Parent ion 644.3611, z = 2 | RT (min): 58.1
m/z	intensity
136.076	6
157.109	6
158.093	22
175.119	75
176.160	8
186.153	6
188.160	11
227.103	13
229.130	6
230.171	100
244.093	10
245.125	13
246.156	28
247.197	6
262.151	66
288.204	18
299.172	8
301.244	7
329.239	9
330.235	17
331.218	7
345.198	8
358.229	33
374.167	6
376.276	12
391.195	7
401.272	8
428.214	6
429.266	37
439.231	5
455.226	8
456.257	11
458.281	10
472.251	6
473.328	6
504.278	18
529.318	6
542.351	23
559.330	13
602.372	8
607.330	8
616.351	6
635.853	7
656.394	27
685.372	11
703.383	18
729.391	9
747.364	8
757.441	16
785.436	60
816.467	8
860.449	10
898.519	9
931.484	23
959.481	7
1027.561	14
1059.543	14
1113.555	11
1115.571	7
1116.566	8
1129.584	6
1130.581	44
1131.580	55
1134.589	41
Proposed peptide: [+229.1629]-VEASSLPEAR
Match confidence: very strong
Runners-up: none found
Modified residues: a TMT 6/10/11-plex tag on the N-terminus
Formula: C52[13C]4H95N14[15N]O19
Monoisotopic mass: 1286.7033 Da
Mass error: +3.4 ppm
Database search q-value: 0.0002
Observed mass: 1286.708 Da
Residues whose order the peaks leave open: P7-E8
Annotated peaks:
157.109	y(1)-H2O
158.093	y(1)-NH3
175.119	y(1)
229.130	y(2)-NH3
230.171	cleaved tag
246.156	y(2)
301.244	a(1)
329.239	b(1)
455.226	y(4)-NH3
458.281	b(2)
472.251	y(4)
529.318	b(3)
616.351	b(4)
685.372	b(5)-H2O
703.383	b(5)
816.467	b(6)
959.481	y(9)
Apparently also in the isolation window: [+229.1629]-QALNEIESR (2+, m/z 644.86): y(2) 262.151, y(3) 391.195, b(2) 429.266, y(4) 504.278, b(3) 542.351, b(4) 656.394, y(6) 747.364, b(5) 785.436, y(7) 860.449, b(6) 898.519, y(8) 931.484, b(7) 1027.561

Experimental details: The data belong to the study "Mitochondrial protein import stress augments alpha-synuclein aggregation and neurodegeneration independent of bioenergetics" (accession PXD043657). The sample originates from Mus musculus. Sample conditions: material: spinal cord, Triton X-100 insoluble fraction; extract: 0.5% Triton X-100 insoluble fraction. Digestion enzyme: trypsin. The instrument was Orbitrap Fusion Lumos.